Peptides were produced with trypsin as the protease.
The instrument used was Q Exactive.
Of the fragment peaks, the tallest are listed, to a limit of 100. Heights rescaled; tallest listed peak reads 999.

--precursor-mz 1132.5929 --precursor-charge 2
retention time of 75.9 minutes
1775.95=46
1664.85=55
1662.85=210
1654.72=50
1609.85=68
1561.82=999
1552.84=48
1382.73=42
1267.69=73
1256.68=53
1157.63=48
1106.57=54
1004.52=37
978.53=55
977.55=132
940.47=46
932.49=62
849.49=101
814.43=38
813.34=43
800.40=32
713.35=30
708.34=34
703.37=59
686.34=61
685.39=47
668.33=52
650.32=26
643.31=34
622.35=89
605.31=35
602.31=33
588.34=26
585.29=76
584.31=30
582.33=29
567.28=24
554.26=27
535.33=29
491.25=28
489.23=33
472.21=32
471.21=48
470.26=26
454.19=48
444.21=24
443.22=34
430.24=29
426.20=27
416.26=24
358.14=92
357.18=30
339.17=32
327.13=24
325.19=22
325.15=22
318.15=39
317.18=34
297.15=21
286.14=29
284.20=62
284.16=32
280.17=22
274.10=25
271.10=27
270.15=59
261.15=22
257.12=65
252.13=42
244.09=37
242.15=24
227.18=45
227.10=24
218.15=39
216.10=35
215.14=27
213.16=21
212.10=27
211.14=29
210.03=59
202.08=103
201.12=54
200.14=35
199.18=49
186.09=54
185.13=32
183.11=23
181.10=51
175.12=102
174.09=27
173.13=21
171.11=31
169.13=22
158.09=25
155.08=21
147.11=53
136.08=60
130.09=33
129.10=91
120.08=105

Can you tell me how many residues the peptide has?
The peptide has 24 residues.

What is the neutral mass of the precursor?
The value is 2263.171 Da, the product of (m/z − 1.00728) and 2.

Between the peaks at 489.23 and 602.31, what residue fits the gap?
Here the gap is 113.08, a match for leucine or isoleucine (L/I) with its residue mass of 113.08.

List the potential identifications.
1. NSSSLLTPGSTLEGAGAVSGFLAK (confidence 0.99)

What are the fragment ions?
120.08	imm. F
129.10	y1-H2O
130.09	y1-NH3
147.11	y1
155.08	internal PG
171.11	internal AV
174.09	a2
185.13	internal LA
186.09	internal GAG
199.18	internal LL-CO
200.14	y2-H2O
201.12	y2-NH3
202.08	b2
215.14	internal LT
218.15	y2
227.18	internal LL
257.12	internal GAGA
271.10	b3-H2O
358.14	b4-H2O
471.21	b5-H2O
472.21	b5-NH3
489.23	b5
535.33	y5
584.31	b6-H2O
585.29	b6-NH3
602.31	b6
622.35	y6
686.34	b7-NH3
703.37	b7
800.40	b8
849.49	y9
977.55	y11
1106.57	y12
1561.82	y17
1662.85	y18
1775.95	y19